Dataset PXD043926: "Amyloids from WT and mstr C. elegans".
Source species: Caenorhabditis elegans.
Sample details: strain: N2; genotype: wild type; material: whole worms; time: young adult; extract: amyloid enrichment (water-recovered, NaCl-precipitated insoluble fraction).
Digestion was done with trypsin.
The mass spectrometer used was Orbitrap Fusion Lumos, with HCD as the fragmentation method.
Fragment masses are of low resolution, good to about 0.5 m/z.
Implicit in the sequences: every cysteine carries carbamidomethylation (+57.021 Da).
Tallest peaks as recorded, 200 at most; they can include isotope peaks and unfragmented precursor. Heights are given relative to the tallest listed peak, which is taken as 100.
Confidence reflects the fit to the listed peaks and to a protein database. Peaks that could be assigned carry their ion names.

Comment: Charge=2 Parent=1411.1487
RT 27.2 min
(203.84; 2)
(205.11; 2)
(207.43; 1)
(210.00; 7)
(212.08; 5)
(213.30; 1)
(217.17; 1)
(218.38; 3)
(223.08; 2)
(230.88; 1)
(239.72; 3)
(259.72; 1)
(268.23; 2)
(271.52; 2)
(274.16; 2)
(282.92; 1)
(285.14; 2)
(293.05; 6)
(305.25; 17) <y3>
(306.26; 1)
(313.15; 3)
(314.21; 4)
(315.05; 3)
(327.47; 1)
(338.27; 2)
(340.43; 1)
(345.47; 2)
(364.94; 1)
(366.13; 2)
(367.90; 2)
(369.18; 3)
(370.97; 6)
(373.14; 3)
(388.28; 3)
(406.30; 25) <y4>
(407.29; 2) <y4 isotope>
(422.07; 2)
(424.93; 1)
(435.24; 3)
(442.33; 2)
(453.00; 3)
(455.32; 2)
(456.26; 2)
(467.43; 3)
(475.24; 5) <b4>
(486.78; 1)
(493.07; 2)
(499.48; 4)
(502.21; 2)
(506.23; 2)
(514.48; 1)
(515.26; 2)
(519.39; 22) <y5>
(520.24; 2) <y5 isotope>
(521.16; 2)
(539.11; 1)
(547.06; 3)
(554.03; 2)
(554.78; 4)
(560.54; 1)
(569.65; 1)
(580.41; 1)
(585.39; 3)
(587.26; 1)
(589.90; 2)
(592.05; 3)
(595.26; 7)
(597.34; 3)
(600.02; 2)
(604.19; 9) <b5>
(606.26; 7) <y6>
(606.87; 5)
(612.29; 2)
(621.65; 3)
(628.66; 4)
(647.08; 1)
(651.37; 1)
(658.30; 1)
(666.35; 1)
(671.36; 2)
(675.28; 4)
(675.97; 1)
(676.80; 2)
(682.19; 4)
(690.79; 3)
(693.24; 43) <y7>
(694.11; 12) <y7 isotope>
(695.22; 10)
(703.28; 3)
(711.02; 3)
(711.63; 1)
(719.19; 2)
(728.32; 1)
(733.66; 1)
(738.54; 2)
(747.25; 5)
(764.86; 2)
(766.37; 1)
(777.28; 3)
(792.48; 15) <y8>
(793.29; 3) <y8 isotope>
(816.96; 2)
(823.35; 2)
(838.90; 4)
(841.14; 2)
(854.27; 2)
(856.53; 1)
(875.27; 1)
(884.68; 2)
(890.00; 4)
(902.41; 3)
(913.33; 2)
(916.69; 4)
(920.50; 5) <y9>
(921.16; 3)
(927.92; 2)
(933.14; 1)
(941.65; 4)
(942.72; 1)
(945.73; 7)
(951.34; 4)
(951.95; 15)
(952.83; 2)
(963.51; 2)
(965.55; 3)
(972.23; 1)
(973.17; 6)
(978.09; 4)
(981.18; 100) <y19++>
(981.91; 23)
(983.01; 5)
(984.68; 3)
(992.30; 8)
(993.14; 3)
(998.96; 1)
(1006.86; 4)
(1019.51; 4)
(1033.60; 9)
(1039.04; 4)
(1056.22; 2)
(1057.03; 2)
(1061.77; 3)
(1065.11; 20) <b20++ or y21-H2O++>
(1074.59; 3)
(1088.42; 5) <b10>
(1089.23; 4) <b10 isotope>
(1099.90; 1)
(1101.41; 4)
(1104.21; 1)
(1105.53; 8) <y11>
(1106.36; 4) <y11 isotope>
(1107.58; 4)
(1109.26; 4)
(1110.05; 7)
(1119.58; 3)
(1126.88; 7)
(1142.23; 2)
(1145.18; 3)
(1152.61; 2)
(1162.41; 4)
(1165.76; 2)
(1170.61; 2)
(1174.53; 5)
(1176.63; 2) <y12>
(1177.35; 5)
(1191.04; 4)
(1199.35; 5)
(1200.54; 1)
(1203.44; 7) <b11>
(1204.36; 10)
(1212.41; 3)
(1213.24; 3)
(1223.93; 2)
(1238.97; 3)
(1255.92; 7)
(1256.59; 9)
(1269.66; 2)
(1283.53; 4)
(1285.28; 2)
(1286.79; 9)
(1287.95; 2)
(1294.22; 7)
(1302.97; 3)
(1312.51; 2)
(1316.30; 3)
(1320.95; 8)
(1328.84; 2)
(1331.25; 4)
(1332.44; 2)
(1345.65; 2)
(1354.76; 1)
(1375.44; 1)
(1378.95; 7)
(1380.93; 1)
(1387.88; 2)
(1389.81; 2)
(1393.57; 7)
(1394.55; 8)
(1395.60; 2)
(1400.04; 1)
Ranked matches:
- [Gln->pyro-Glu]-QAEYEAADARDQANEANAQVSSLTSAK (prob. 0.99)
Modifications: cyclisation to pyroglutamate on the N-terminus; Elemental formula: C115H181N35O48; Calculated mass: 2820.2798 Da; Species: Caenorhabditis elegans; Observed mass: 2820.283 Da; Stretches of unproven order: Q1-Y4, A6-D8, A9-R10, Q12-E15, N17-A18, S25-K27